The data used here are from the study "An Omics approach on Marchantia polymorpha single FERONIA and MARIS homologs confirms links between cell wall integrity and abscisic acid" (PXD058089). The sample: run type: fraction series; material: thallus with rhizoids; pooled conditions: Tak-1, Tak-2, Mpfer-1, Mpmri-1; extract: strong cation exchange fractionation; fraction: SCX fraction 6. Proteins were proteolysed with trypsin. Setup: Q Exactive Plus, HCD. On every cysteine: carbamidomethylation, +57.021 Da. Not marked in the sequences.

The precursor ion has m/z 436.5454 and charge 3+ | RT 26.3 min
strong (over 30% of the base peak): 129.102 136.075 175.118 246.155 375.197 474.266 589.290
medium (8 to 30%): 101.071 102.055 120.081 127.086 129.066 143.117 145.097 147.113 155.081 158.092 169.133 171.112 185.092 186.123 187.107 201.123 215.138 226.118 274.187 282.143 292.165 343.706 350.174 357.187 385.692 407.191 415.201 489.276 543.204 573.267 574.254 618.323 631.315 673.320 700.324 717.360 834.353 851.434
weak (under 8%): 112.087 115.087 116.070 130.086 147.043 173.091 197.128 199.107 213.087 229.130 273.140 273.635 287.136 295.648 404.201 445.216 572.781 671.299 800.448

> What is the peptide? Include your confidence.
YKDPSQDVEAR
Confidence: high

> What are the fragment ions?
imm. Q (101.071), imm. E (102.055), imm. R-NH3 (112.087), imm. Y (136.075), y1-NH3 (158.092), y1 (175.118), int. PS (185.092), int. DP (213.087), y2-NH3 (229.130), y2 (246.155), b5-H2O++ (287.136), b2 (292.165), y6-H2O++ (350.174), y3-H2O (357.187), y3 (375.197), b3 (407.191), y4 (474.266), y10++ (572.781), b5-H2O (573.267), b5-NH3 (574.254), y5 (589.290), y6-NH3 (700.324), b7 (834.353)